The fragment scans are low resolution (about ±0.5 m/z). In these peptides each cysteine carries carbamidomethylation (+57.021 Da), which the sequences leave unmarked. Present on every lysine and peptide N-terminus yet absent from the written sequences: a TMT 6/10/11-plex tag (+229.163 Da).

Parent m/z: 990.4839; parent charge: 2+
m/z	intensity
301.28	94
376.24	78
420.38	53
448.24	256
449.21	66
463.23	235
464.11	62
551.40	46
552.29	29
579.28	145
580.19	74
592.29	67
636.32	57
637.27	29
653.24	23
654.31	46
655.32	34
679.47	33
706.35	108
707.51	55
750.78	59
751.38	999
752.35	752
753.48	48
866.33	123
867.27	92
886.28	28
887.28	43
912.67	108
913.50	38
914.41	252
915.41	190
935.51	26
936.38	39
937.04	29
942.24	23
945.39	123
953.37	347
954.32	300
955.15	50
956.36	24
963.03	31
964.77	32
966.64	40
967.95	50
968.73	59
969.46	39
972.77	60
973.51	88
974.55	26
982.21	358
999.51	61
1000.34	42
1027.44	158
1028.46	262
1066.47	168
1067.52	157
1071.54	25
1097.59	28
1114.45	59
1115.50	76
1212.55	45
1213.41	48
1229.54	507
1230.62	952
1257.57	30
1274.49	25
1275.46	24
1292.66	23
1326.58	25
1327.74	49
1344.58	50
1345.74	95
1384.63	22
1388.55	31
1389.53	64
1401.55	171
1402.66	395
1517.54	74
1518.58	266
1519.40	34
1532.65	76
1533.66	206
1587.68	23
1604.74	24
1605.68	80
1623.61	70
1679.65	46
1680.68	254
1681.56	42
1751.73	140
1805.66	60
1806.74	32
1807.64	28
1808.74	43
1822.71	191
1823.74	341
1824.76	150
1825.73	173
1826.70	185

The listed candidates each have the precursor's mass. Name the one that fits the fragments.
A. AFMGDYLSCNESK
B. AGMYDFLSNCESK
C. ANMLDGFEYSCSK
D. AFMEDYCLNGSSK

A, i.e. AFMGDYLSCNESK. Matched b and y ion counts: 24 for A, 16 for B, 6 for C and 11 for D.

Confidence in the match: secure, 99%
Ion assignments: 301.28: b1+, 376.24: y1+, 448.24: b2+, 449.21: b2+ M+1, 463.23: y2+, 464.11: y2+ M+1, 551.40: a3+, 579.28: b3+, 580.19: b3+ M+1, 592.29: y3+, 636.32: b4+, 637.27: b4+ M+1, 706.35: y4+, 707.51: y4+ M+1, 751.38: b5+, 866.33: y5+, 914.41: b6+, 915.41: b6+ M+1, 936.38: y6-NH3+, 953.37: y6+, 1027.44: b7+, 1066.47: y7+, 1114.45: b8+, 1212.55: y8-NH3+, 1229.54: y8+, 1274.49: b9+, 1275.46: b9+ M+1, 1326.58: y9-H2O+, 1344.58: y9+, 1384.63: y10-NH3+, 1388.55: b10+, 1401.55: y10+, 1517.54: b11+, 1532.65: y11+, 1587.68: b12-NH3+, 1604.74: b12+, 1679.65: y12+